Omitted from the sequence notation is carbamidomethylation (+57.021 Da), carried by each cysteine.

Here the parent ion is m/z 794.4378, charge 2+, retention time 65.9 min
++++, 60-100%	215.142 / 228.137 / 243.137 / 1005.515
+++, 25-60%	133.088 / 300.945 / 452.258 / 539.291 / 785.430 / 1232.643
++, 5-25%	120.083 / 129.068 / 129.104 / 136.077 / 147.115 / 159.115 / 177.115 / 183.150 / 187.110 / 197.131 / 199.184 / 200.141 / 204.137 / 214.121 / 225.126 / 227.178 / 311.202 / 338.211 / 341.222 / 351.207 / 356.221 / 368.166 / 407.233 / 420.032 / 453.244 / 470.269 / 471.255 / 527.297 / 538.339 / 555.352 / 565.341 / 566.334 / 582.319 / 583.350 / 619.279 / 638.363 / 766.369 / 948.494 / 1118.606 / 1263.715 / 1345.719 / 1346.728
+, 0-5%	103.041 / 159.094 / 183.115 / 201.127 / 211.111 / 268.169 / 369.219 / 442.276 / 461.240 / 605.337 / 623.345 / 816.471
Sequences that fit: {"EILNLGYFVSTFGK": "confident"}
Modifications: none; Intensity explained: 76%; Neutral mass: 1586.861 Da; Order not fixed by the main ion series: E1-I2
Peak assignments: immonium F at 120.08, y1-H2O at 129.10, immonium Y at 136.08, y1 at 147.12, y2-NH3 at 187.11, int(IL-CO) at 199.18, int(LN-CO) at 200.14, y2 at 204.14, a2 at 215.14, b2-H2O at 225.13, int(IL) at 227.18, int(LN) at 228.14, b2 at 243.14, b3-H2O at 338.21, int(ILN) at 341.22, y3 at 351.21, b3 at 356.22, int(GYF) at 368.17, y4 at 452.26, b4-NH3 at 453.24, b4 at 470.27, y5 at 539.29, b5-H2O at 565.34, b5-NH3 at 566.33, b5 at 583.35, b6-NH3 at 623.35, y6 at 638.36, y7 at 785.43, y8 at 948.49, y9 at 1005.52, y10 at 1118.61, y11 at 1232.64, y12 at 1345.72, y12 13C at 1346.73

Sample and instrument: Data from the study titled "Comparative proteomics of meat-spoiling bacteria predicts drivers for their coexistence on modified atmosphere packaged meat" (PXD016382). Proteolytic enzyme: trypsin. Which instrument and fragmentation? Q Exactive HF-X and HCD.